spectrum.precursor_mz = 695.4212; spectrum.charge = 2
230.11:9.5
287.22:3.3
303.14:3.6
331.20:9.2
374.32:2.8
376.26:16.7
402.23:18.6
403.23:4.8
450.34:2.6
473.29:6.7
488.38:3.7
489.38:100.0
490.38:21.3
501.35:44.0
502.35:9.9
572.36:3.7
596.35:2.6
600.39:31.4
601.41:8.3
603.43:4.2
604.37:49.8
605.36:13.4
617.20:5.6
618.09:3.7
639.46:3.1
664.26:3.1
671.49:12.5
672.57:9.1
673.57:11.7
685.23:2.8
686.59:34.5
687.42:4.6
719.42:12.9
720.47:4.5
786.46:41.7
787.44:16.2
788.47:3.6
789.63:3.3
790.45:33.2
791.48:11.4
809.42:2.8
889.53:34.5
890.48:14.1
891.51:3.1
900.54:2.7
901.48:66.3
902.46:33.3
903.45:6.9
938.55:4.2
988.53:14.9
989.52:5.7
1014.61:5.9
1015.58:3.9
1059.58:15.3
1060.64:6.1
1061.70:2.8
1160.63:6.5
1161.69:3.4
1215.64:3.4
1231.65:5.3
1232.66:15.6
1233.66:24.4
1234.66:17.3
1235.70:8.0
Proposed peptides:
- (+229.16)-TAVVADDLK(+229.16) - almost certain
Formula: C56[13C]8H110N12[15N]2O19; Calculated monoisotopic mass: 1388.8281 Da; Error: -0.2 ppm; Bond coverage: 8 of 8; Observed mass: 1388.828 Da; Stretches of unproven order: none
What each peak is: 303.14: a1, 331.20: b1, 374.32: a2, 376.26: y1, 402.23: b2, 403.23: b2 isotope, 473.29: a3, 489.38: y2, 490.38: y2 isotope, 501.35: b3, 502.35: b3 isotope, 572.36: a4, 600.39: b4, 601.41: b4 isotope, 604.37: y3, 605.36: y3 isotope, 671.49: b5, 686.59: precursor-H2O²⁺, 719.42: y4, 720.47: y4 isotope, 786.46: b6, 787.44: b6 isotope, 790.45: y5, 791.48: y5 isotope, 889.53: y6, 890.48: y6 isotope, 901.48: b7, 902.46: b7 isotope, 988.53: y7, 989.52: y7 isotope, 1014.61: b8, 1015.58: b8 isotope, 1059.58: y8, 1060.64: y8 isotope

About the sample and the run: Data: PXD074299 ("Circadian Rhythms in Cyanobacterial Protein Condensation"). The sample derives from Synechococcus elongatus PCC 7942 = FACHB-805. Conditions of this sample: strain: PCC 7942; time: dawn; extract: soluble supernatant fraction. Protease: trypsin. Instrument: Orbitrap Fusion Lumos, CID. Fragment masses are of low resolution, good to about 0.5 m/z.